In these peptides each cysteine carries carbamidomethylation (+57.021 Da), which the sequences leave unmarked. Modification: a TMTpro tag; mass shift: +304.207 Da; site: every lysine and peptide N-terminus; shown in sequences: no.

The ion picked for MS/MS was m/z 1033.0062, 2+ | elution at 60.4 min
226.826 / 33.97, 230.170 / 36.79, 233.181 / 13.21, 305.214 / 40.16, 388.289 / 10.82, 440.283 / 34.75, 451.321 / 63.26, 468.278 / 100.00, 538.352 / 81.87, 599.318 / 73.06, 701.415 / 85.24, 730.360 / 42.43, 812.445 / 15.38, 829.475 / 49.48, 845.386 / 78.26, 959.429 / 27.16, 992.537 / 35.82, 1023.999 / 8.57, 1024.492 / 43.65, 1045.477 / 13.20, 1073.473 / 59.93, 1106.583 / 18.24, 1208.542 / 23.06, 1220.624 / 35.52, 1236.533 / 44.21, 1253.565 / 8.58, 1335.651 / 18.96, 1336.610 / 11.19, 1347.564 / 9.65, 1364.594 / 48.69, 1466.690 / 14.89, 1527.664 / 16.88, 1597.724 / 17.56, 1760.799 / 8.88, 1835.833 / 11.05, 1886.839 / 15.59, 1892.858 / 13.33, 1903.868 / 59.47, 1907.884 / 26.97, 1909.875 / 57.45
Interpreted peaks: 451.32 y1, 538.35 y2, 701.42 y3, 829.48 y4, 992.54 y5, 1106.58 y6, 1220.62 y7, 1335.65 y8, 1466.69 y9, 1597.72 y10, 468.28 b1, 599.32 b2, 730.36 b3, 845.39 b4, 959.43 b5, 1073.47 b6, 1236.53 b7, 1364.59 b8, 1527.66 b9, 812.45 y4-NH3, 1347.56 b8-NH3, 440.28 a1, 1045.48 a6, 1208.54 a7, 1024.00 precursor-H2O 2+, 1024.49 precursor-NH3 2+, 305.21 whole tag
Leading candidate: YMMDNNYQYSK
Probability correct: 99%
Calculated mass: 2063.9942 Da
Mass error: +1.8 ppm
Backbone bonds with an ion: 10 of 10
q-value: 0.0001
Precursor neutral mass: 2063.998 Da

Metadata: The protease here was trypsin. Note that the instrument was Orbitrap Fusion Lumos.